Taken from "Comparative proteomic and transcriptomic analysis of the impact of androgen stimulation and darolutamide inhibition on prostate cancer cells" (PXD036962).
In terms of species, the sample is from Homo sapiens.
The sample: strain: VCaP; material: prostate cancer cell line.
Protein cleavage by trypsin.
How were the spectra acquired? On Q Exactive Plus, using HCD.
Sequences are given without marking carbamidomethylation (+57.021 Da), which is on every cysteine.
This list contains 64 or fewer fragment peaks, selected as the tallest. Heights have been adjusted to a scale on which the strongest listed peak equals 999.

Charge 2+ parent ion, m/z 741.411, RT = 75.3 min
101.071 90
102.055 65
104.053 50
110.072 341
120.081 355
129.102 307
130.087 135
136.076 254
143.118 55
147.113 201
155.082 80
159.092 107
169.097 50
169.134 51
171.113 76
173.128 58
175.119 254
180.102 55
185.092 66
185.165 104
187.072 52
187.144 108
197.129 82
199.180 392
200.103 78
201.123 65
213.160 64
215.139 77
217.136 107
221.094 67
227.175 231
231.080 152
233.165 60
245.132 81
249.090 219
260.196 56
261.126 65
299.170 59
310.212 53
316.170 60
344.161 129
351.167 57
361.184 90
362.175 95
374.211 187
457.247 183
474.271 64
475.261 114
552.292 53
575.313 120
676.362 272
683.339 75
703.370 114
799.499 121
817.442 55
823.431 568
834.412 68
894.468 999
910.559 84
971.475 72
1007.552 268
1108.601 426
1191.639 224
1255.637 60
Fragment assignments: 175.119 = y1 +R | 361.184 = y3 +GE | 474.271 = y4 +L | 575.313 = y5 +T | 676.362 = y6 +T | 823.431 = y7 +F | 894.468 = y8 +A | 1007.552 = y9 +L | 1108.601 = y10 +T | 1255.637 = y11 +M[Oxidation] | 227.175 = b2 +LI | 374.211 = b3 +M[Oxidation] | 475.261 = b4 +T | 1191.639 = y11-CH4SO | 310.212 = b3-CH4SO | 457.247 = b4-H2O | 199.180 = a2 | 143.118 = internal LG-CO | 171.113 = internal LG | 187.072 = internal GE | 187.144 = internal TL-CO | 197.129 = internal TL-H2O | 215.139 = internal TL | 221.094 = internal M[Oxidation]T-CO | 231.080 = internal M[Oxidation]T-H2O | 249.090 = internal M[Oxidation]T | 261.126 = internal IM[Oxidation] | 344.161 = internal IM[Oxidation]T-H2O | 362.175 = internal IM[Oxidation]T | 102.055 = Imm-E | 104.053 = Imm-M | 120.081 = Imm-F
Ranked matches:
#1 LIM[Oxidation]TLAFTTLGER (prob. 0.90)
Modified residues: oxidation on M3
Formula: C66H112N16O20S
Explained intensity: 66%
Cleavages seen: 10 of 12
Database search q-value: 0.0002
Source protein: Scavenger receptor class B member 1 (SCARB1, Q8WTV0)
Location: 157-169
Taxon: Homo sapiens
Residues the ladder does not order: G11-E12